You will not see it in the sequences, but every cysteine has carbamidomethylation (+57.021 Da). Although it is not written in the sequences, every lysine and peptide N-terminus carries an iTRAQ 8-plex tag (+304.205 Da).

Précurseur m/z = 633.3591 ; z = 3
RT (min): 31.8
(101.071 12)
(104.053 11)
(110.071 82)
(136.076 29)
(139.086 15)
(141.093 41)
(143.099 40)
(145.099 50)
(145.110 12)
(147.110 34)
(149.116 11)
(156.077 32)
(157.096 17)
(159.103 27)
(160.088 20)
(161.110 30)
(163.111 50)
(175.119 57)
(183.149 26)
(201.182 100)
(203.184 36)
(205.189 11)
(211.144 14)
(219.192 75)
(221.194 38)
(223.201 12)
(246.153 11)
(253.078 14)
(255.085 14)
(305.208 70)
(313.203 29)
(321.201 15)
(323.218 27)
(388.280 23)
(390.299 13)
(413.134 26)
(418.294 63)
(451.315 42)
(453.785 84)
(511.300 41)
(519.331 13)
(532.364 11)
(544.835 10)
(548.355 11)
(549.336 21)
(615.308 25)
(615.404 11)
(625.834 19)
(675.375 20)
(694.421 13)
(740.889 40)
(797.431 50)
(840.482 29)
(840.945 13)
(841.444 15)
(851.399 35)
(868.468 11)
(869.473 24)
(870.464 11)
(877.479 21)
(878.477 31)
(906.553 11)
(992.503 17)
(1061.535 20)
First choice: IMVNDN[Deamidated]GELKR - very strong
Modifications: deamidation on N6 | Error: +0.1 ppm | Matched intensity: 23% | Bond coverage: 6 of 10
Fragment assignments: 175.119 y1+, 906.553 y5+, 453.785 y5++, 511.300 y6++, 625.834 y8++, 675.375 y9++, 740.889 y10++, 418.294 b1+, 549.336 b2+, 877.479 b5+, 992.503 b6+, 390.299 a1+, 104.053 Imm-M

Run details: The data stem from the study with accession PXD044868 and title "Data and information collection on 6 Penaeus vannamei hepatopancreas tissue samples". Taxon: Penaeus vannamei. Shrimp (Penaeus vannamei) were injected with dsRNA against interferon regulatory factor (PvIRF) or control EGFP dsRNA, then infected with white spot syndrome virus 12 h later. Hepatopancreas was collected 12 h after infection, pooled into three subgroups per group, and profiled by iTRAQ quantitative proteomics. Sample details: material: hepatopancreas; treatment: white spot syndrome virus infection; time: 12 h post infection. Digest: trypsin. The instrument in this experiment was Q Exactive HF.